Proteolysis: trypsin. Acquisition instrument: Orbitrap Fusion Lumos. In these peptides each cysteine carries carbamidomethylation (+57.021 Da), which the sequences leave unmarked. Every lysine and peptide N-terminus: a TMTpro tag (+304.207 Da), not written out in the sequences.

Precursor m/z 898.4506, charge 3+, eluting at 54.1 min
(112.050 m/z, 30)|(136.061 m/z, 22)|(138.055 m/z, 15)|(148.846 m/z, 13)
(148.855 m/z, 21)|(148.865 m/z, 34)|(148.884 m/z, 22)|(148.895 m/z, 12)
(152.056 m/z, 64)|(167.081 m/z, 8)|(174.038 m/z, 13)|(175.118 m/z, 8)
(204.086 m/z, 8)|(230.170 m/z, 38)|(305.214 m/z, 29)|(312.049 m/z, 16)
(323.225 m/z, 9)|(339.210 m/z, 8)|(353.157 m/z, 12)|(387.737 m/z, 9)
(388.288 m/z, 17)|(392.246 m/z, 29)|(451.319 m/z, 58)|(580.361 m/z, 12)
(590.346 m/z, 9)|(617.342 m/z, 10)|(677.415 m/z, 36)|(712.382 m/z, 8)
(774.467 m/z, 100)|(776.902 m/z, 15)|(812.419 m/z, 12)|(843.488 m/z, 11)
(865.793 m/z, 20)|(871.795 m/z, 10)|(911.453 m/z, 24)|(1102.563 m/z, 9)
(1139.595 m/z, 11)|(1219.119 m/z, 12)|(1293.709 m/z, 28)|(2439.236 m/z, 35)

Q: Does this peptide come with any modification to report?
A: Yes, phosphorylation on S11.

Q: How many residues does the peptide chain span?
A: Residue count: 15.

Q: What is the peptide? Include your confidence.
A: SPKEEDEEAES[Phospho]PPEK
Est. probability: 99%

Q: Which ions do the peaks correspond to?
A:
intact tag	305.214
y3++	339.210
y4++	387.737
b1	392.246
y1	451.319
y2	580.361
b5++	590.346
y3	677.415
b7++	712.382
y4	774.467
b8++	776.902
b9++	812.419
y5-H3PO4	843.488
precursor-H3PO4+++	865.793
b11-H3PO4++	911.453
y14-H3PO4++	1102.563

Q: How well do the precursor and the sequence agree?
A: Using the theoretical m/z of 898.4507, one obtains an error of -0.1 ppm.

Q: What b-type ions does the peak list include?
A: b1, b5, b7, b8 and b9.